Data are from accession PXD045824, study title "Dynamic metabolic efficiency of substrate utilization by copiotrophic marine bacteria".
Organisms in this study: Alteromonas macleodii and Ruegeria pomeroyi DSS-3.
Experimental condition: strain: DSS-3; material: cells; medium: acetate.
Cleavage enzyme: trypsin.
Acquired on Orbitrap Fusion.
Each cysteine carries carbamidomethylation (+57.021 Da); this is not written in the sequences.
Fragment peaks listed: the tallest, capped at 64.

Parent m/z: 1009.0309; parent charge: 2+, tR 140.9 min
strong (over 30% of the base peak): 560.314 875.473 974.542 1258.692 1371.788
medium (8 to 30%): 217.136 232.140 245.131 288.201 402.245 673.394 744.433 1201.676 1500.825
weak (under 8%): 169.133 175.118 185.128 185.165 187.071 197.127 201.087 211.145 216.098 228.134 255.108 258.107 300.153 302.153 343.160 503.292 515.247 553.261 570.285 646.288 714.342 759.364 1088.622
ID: MLGSQEIGNLVMALGTGIGR (0.99)
PTMs: none
Explained intensity: 85%
Bond coverage: 15 of 19
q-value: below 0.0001
From protein: DNA gyrase subunit B (gyrB, Q5LWU8)
Residues: 469-488
Taxon: Ruegeria pomeroyi
Order not shown by the fragments: M1-L2, S4-Q5, N9-L10, G17-I18
Fragment assignments: 175.118 = y1, 185.128 = int AL, 216.098 = int SQ, 217.136 = a2, 228.134 = int NL, 232.140 = y2, 245.131 = b2, 258.107 = int QE, 300.153 = int EIG, 302.153 = b3, 402.245 = y4, 503.292 = y5, 560.314 = y6, 646.288 = b6, 673.394 = y7, 744.433 = y8, 759.364 = b7, 875.473 = y9, 974.542 = y10, 1201.676 = y12, 1258.692 = y13, 1371.788 = y14, 1500.825 = y15